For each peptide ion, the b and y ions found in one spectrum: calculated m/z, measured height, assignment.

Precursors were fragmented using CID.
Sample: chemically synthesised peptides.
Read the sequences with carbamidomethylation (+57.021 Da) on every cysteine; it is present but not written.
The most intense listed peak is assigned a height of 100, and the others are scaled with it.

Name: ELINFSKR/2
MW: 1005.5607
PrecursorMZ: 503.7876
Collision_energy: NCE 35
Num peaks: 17
175.119 11 y1
243.134 30 b2
269.161 1 y4^2
303.214 7 y2
326.182 16 y5^2
356.218 4 b3
382.724 82 y6^2
390.246 37 y3
439.266 39 y7^2
470.261 3 b4
537.314 38 y4
617.329 7 b5
651.357 100 y5
704.361 3 b6
764.441 63 y6
832.456 4 b7
877.525 1 y7

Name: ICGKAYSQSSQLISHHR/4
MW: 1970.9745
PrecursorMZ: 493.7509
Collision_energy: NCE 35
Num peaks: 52
175.119 2 y1
179.428 1 y4^3
217.122 1 y5^3
225.122 1 y3^2
230.123 1 b4^2
265.641 1 b5^2
268.638 1 y4^2
274.122 4 b2
312.178 2 y2
325.180 2 y5^2
326.514 1 y8^3
331.143 1 b3
347.173 1 b6^2
355.525 1 y9^3
381.722 2 y6^2
390.689 1 b7^2
427.222 3 y11^3
445.751 3 y7^2
449.237 3 y3
454.718 1 b8^2
459.238 1 b4
481.576 2 y12^3
489.267 1 y8^2
498.234 1 b9^2
530.276 1 b5
532.783 14 y9^2
536.269 10 y4
541.750 1 b10^2
566.961 67 y15^3
596.813 7 y10^2
599.962 2 b16^3
605.780 5 b11^2
620.304 100 y16^3
640.329 5 y11^2
649.353 5 y5
662.322 5 b12^2
693.339 2 b6
721.860 3 y12^2
757.379 8 y13^2
762.437 1 y6
780.371 1 b7
821.426 1 y14^2
830.909 1 b15^2
849.937 1 y15^2
890.495 1 y7
908.429 1 b8
977.528 1 y8
995.461 1 b9
1064.560 1 y9
1082.494 1 b10
1192.618 1 y10
1323.636 1 b12

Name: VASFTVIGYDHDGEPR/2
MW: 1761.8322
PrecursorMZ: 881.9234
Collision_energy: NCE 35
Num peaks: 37
258.145 1 b3
272.172 12 y2
401.214 1 y3
405.213 1 b4
458.236 14 y4
494.710 1 y8^2
506.261 4 b5
523.220 2 y9^2
573.263 6 y5
579.762 2 y10^2
605.329 5 b6
629.297 6 y11^2
653.309 1 b12^2
679.820 6 y12^2
710.322 20 y6
718.413 3 b7
746.341 1 b14^2
753.355 7 y13^2
775.435 2 b8
796.871 18 y14^2
825.349 19 y7
832.389 4 y15^2
938.498 1 b9
988.412 21 y8
1045.433 100 y9
1053.525 1 b10
1158.517 61 y10
1190.584 4 b11
1257.586 13 y11
1305.611 12 b12
1358.634 8 y12
1362.632 1 b13
1491.675 23 b14
1505.702 2 y13
1588.728 1 b15
1592.734 1 y14
1663.771 1 y15

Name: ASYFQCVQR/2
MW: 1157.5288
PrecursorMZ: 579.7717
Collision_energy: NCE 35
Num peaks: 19
175.119 7 y1
281.642 1 y4^2
303.178 23 y2
322.140 11 b3
345.671 2 y5^2
402.246 14 y3
419.205 10 y6^2
469.208 14 b4
500.737 100 y7^2
544.253 11 y8^2
562.277 69 y4
597.267 10 b5
690.335 70 y5
757.297 5 b6
837.404 59 y6
856.366 12 b7
984.424 19 b8
1000.467 9 y7
1087.499 1 y8

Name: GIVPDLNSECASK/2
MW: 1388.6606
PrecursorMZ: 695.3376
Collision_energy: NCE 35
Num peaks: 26
234.145 1 y2
270.181 4 b3
305.182 1 y3
341.147 1 y6^2
367.234 1 b4
398.169 1 y7^2
465.213 1 y4
482.261 1 b5
512.224 1 y9^2
560.751 100 y10^2
594.255 1 y5
595.345 3 b6
610.285 19 y11^2
666.827 2 y12^2
681.287 2 y6
709.388 1 b7
795.330 3 y7
796.420 1 b8
908.414 2 y8
925.463 1 b9
1023.441 1 y9
1085.493 1 b10
1120.494 40 y10
1156.530 1 b11
1219.562 1 y11
1243.562 1 b12

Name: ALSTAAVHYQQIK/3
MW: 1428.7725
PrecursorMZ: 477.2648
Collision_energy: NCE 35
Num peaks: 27
147.113 1 y1
185.128 6 b2
258.661 1 y4^2
260.197 1 y2
272.160 1 b3
340.192 1 y5^2
373.208 1 b4
376.208 1 b8^2
388.255 1 y3
408.722 1 y6^2
444.245 1 b5
458.256 1 y7^2
493.775 2 y8^2
515.282 1 b6
516.314 1 y4
529.293 4 y9^2
579.817 4 y10^2
585.799 1 b11^2
614.351 7 b7
623.333 100 y11^2
642.341 1 b12^2
679.377 1 y5
679.875 1 y12^2
751.410 1 b8
816.436 1 y6
915.505 1 y7
986.542 1 y8

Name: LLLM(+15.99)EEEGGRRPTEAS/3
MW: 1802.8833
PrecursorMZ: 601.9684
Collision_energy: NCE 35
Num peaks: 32
177.087 1 y2
227.175 5 b2
306.130 1 y3
330.669 1 y6^2
340.259 1 b3
407.177 1 y4
408.720 1 y7^2
437.230 1 y8^2
465.741 3 y9^2
487.295 1 b4
504.230 1 y5
530.263 2 y10^2
572.787 1 b10^2
594.784 2 y11^2
616.337 1 b5
650.838 1 b11^2
659.305 8 y12^2
660.331 1 y6
699.364 1 b12^2
732.823 22 y13^2
745.380 1 b6
789.365 100 y14^2
814.409 1 b14^2
816.432 1 y7
845.907 10 y15^2
849.928 4 b15^2
873.454 1 y8
874.423 1 b7
930.475 1 y9
931.444 1 b8
988.466 1 b9
1059.518 1 y10

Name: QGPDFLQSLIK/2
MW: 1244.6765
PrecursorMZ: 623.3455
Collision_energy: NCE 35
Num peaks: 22
186.087 1 b2
260.197 14 y2
283.140 1 b3
373.281 7 y3
398.167 5 b4
424.766 1 y7^2
460.313 64 y4
482.279 4 y8^2
530.805 53 y9^2
545.235 6 b5
559.316 7 y10^2
588.372 78 y5
658.320 4 b6
701.456 100 y6
786.378 3 b7
848.524 40 y7
873.410 1 b8
963.551 3 y8
986.494 3 b9
1060.604 15 y9
1099.578 6 b10
1117.625 2 y10

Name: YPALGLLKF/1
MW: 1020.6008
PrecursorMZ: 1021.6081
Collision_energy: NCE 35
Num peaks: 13
294.181 1 y2
332.160 1 b3
407.265 3 y3
445.245 4 b4
502.266 7 b5
520.349 3 y4
577.371 9 y5
615.350 46 b6
690.455 19 y6
728.434 72 b7
761.492 13 y7
856.529 100 b8
858.545 6 y8

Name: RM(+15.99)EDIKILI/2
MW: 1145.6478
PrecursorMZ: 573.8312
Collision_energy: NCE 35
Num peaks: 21
245.186 10 y2
274.610 1 b4^2
300.228 1 y5^2
304.144 1 b2
358.270 3 y3
395.200 4 b6^2
422.263 1 y7^2
433.186 3 b3
451.742 82 b7^2
486.365 5 y4
495.781 1 y8^2
508.284 100 b8^2
548.213 31 b4
599.449 15 y5
661.297 40 b5
714.476 1 y6
789.392 39 b6
843.519 1 y7
902.476 15 b7
990.554 1 y8
1015.560 1 b8

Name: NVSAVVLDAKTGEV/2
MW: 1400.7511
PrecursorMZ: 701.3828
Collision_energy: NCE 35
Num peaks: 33
214.119 4 b2
247.129 1 y2
301.151 1 b3
304.150 2 y3
360.182 1 y7^2
372.188 4 b4
405.198 14 y4
466.258 1 y9^2
471.256 20 b5
499.287 1 b10^2
533.293 24 y5
549.811 3 b11^2
551.311 1 y11^2
570.325 26 b6
578.322 1 b12^2
594.827 1 y12^2
604.330 21 y6
642.843 100 b13^2
644.361 2 y13^2
683.409 34 b7
719.357 50 y7
798.436 17 b8
832.441 44 y8
869.473 27 b9
931.509 43 y9
997.568 31 b10
1030.578 14 y10
1098.615 11 b11
1101.615 5 y11
1155.637 8 b12
1188.647 19 y12
1284.679 6 b13
1287.715 1 y13

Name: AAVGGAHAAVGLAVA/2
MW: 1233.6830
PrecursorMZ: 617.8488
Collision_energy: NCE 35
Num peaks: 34
189.123 1 y2
242.150 2 b3
260.160 3 y3
299.171 1 b4
318.167 1 b8^2
356.193 1 b5
373.245 1 y4
403.219 1 b10^2
427.230 1 b6
430.266 5 y5
431.730 1 b11^2
440.256 1 y10^2
488.272 11 b12^2
497.277 1 y12^2
523.791 90 b13^2
529.334 5 y6
546.812 1 y13^2
564.289 4 b7
573.325 100 b14^2
582.330 2 y14^2
600.372 3 y7
635.326 1 b8
671.409 1 y8
706.363 6 b9
805.432 13 b10
808.468 1 y9
862.453 4 b11
879.505 1 y10
936.526 1 y11
975.537 18 b12
993.548 1 y12
1046.574 15 b13
1092.616 1 y13
1145.643 1 b14

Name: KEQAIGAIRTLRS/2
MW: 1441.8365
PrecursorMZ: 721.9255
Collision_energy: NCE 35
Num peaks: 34
258.145 3 b2
262.151 1 y2
314.177 1 b6^2
373.238 1 y6^2
375.235 2 y3
386.203 2 b3
406.237 1 b8^2
408.756 1 y7^2
437.267 1 y8^2
457.241 3 b4
476.283 10 y4
484.288 1 b9^2
493.809 1 y9^2
529.327 4 y10^2
570.325 10 b5
591.354 4 b11^2
593.357 100 y11^2
627.346 2 b6
632.384 3 y5
657.878 11 y12^2
669.404 54 b12^2
698.383 4 b7
745.468 1 y6
811.467 4 b8
816.505 2 y7
873.526 6 y8
967.568 8 b9
986.611 4 y9
1057.648 2 y10
1068.616 2 b10
1181.700 6 b11
1185.706 1 y11
1314.749 1 y12
1337.801 1 b12

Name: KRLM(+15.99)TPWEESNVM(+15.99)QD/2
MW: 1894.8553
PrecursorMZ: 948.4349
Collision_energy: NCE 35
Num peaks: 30
285.203 1 b2
398.287 1 b3
409.139 2 y3
465.255 1 b7^2
508.207 1 y4
545.323 1 b4
594.298 1 b9^2
622.250 1 y5
646.370 1 b5
709.282 1 y6
743.423 1 b6
744.369 3 b12^2
817.887 3 b13^2
838.325 1 y7
881.916 10 b14^2
884.387 100 y14^2
929.503 2 b7
967.367 1 y8
1058.545 3 b8
1153.447 1 y9
1187.588 3 b9
1250.499 3 y10
1274.620 1 b10
1351.547 1 y11
1388.663 1 b11
1487.731 3 b12
1498.583 1 y12
1611.667 1 y13
1634.766 1 b13
1767.768 1 y14